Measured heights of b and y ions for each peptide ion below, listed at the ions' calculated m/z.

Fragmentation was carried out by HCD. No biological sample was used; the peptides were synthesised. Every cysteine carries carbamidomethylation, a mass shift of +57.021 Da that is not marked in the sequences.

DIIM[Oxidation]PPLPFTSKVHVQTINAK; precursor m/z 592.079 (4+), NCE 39
- 147.11 | 7002 y1
- 218.15 | 2000 y2
- 229.12 | 10000 b2
- 332.19 | 3799 y3
- 342.20 | 3799 b3
- 445.28 | 900 y4
- 455.76 | 2300 y8(2+)
- 489.24 | 1700 b4
- 505.29 | 1100 y9(2+)
- 523.96 | 2200 y14(3+)
- 546.32 | 2600 y5
- 612.86 | 1300 y11(2+)
- 626.36 | 4500 y17(3+)
- 663.38 | 2700 y12(2+)
- 674.38 | 2800 y6
- 736.91 | 2600 y13(2+)
- 773.45 | 4199 y7
- 785.44 | 6401 y14(2+)
- 890.51 | 1200 y16(2+)
- 910.51 | 3401 y8
- 939.04 | 1600 y17(2+)
- 1009.58 | 1600 y9

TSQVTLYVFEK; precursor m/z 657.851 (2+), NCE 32
- 147.11 | 1300 y1
- 189.09 | 1801 b2
- 276.16 | 1300 y2
- 317.15 | 2800 b3
- 416.21 | 1200 b4
- 423.22 | 5200 y3
- 450.25 | 100 y7(2+)
- 517.26 | 200 b5
- 522.29 | 3101 y4
- 630.35 | 100 b6
- 685.36 | 4900 y5
- 798.44 | 2900 y6
- 899.49 | 10000 y7
- 998.56 | 5000 y8
- 1126.61 | 1300 y9
- 1213.65 | 300 y10

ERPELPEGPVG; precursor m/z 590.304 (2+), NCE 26
- 272.16 | 2700 y3
- 286.15 | 1300 b2
- 329.18 | 2000 y4
- 361.70 | 200 b6(2+)
- 426.22 | 200 b7(2+)
- 454.73 | 2700 b8(2+)
- 458.22 | 100 y5
- 503.25 | 3799 b9(2+)
- 512.25 | 900 b4
- 552.79 | 1500 b10(2+)
- 555.28 | 4500 y6
- 625.33 | 7202 b5
- 668.36 | 400 y7
- 722.38 | 300 b6
- 851.43 | 4600 b7
- 894.46 | 800 y9
- 908.45 | 10000 b8

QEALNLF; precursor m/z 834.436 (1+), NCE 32
- 258.11 | 5498 b2
- 279.17 | 600 y2
- 329.15 | 10000 b3
- 442.23 | 2300 b4
- 556.27 | 2100 b5
- 669.36 | 800 b6

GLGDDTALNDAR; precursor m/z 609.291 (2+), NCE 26
- 171.11 | 4099 b2
- 175.12 | 600 y1
- 228.13 | 1100 b3
- 246.16 | 3101 y2
- 343.16 | 1300 b4
- 361.18 | 1100 y3
- 380.70 | 100 y7(2+)
- 438.21 | 100 y8(2+)
- 458.19 | 1300 b5
- 475.23 | 3999 y4
- 524.24 | 900 y10(2+)
- 559.24 | 800 b6
- 580.78 | 500 y11(2+)
- 588.31 | 6201 y5
- 630.27 | 800 b7
- 659.35 | 6401 y6
- 743.36 | 500 b8
- 760.39 | 5000 y7
- 857.40 | 400 b9
- 875.42 | 4399 y8
- 972.43 | 500 b10
- 990.45 | 2400 y9
- 1047.47 | 10000 y10

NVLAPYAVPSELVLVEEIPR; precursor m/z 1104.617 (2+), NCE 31
- 175.12 | 900 y1
- 214.12 | 3999 b2
- 272.17 | 600 y2
- 327.20 | 4600 b3
- 385.26 | 600 y3
- 398.24 | 1100 b4
- 514.30 | 500 y4
- 643.34 | 600 y5
- 658.36 | 300 b6
- 729.39 | 300 b7
- 742.41 | 600 y6
- 828.46 | 400 b8
- 855.49 | 600 y7
- 954.56 | 300 y8
- 1067.65 | 300 y9
- 1283.72 | 300 y11
- 1380.77 | 10000 y12
- 1479.84 | 1500 y13
- 1550.88 | 500 y14
- 1713.94 | 400 y15
- 1810.99 | 3701 y16
- 1882.03 | 600 y17

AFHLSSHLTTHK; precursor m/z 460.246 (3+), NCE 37
- 147.11 | 4900 y1
- 219.11 | 1100 b2
- 284.17 | 6802 y2
- 356.17 | 10000 b3
- 368.71 | 2300 y6(2+)
- 385.22 | 3101 y3
- 390.69 | 1300 b7(2+)
- 412.22 | 1400 y7(2+)
- 455.74 | 1700 y8(2+)
- 469.26 | 2400 b4
- 486.27 | 6499 y4
- 512.28 | 1400 y9(2+)
- 556.29 | 700 b5
- 580.81 | 500 y10(2+)
- 599.35 | 5000 y5
- 643.32 | 600 b6
- 780.38 | 1300 b7
- 823.44 | 1300 y7
- 910.47 | 3101 y8
- 1023.56 | 1200 y9

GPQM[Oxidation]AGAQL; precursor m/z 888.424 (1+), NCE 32
- 155.08 | 1666 b2
- 260.16 | 1794 y2
- 283.14 | 9614 b3
- 331.20 | 1025 y3
- 430.18 | 10000 b4
- 459.26 | 1410 y5
- 501.21 | 6411 b5
- 558.23 | 3462 b6
- 606.29 | 1794 y6
- 629.27 | 6152 b7
- 757.33 | 3845 b8
- 831.40 | 897 y8

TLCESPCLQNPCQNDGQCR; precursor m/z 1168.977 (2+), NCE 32
- 175.12 | 800 y1
- 215.14 | 400 b2
- 335.15 | 1100 y2
- 375.17 | 800 b3
- 463.21 | 200 y3
- 504.21 | 400 b4
- 520.23 | 3899 y4
- 591.24 | 1000 b5
- 635.26 | 1400 y5
- 749.30 | 2200 y6
- 848.33 | 700 b7
- 873.86 | 3101 y14(2+)
- 877.36 | 1300 y7
- 917.37 | 400 y15(2+)
- 961.41 | 600 b8
- 1037.39 | 600 y8
- 1089.47 | 600 b9
- 1134.44 | 10000 y9
- 1203.51 | 400 b10
- 1248.48 | 4500 y10
- 1376.54 | 1600 y11
- 1489.63 | 300 y12
- 1746.71 | 800 y14

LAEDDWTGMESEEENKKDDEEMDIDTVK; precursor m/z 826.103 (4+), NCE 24
- 147.11 | 492 y1
- 185.13 | 6064 b2
- 314.17 | 1147 b3
- 347.23 | 656 y3
- 429.20 | 656 b4
- 544.22 | 656 b5
- 575.34 | 492 y5
- 603.61 | 164 y15(3+)
- 690.37 | 328 y6
- 718.65 | 492 y18(3+)
- 719.32 | 492 y12(2+)
- 730.30 | 164 b6
- 761.67 | 328 y19(3+)
- 821.41 | 656 y7
- 824.35 | 2295 y21(3+)
- 831.35 | 164 b7
- 840.39 | 164 y14(2+)
- 858.04 | 3770 y22(3+)
- 904.91 | 656 y15(2+)
- 920.06 | 2622 y23(3+)
- 950.45 | 328 y8
- 958.40 | 1476 y24(3+)
- 996.75 | 4099 y25(3+)
- 1033.96 | 328 y17(2+)
- 1039.76 | 10000 y26(3+)
- 1052.43 | 164 b27(3+)
- 1063.44 | 5410 y27(3+)
- 1077.47 | 1311 y18(2+)
- 1079.49 | 492 y9
- 1141.99 | 492 y19(2+)
- 1148.46 | 328 b10
- 1194.52 | 328 y10
- 1207.51 | 328 y20(2+)
- 1236.03 | 1311 y21(2+)
- 1286.55 | 984 y22(2+)

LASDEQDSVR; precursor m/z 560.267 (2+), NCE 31
- 175.12 | 700 y1
- 185.13 | 4500 b2
- 272.16 | 600 b3
- 274.19 | 200 y2
- 361.22 | 1100 y3
- 367.18 | 200 y6(2+)
- 387.19 | 200 b4
- 424.69 | 200 y7(2+)
- 468.21 | 800 y8(2+)
- 476.25 | 1500 y4
- 503.73 | 500 y9(2+)
- 516.23 | 200 b5
- 604.30 | 2100 y5
- 733.35 | 2100 y6
- 848.37 | 2000 y7
- 935.41 | 10000 y8
- 1006.44 | 2900 y9

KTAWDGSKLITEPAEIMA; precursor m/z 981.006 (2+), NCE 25
- 221.10 | 750 y2
- 334.18 | 250 y3
- 487.27 | 250 b4
- 602.29 | 1250 b5
- 631.31 | 3250 y6
- 665.85 | 250 b12(2+)
- 749.90 | 1000 b14(2+)
- 760.35 | 500 y7
- 814.42 | 7002 b15(2+)
- 861.40 | 500 y8
- 870.96 | 10000 b16(2+)
- 874.44 | 500 b8
- 936.48 | 4500 b17(2+)
- 987.53 | 750 b9
- 1100.61 | 1250 b10
- 1201.66 | 500 b11
- 1330.70 | 1750 b12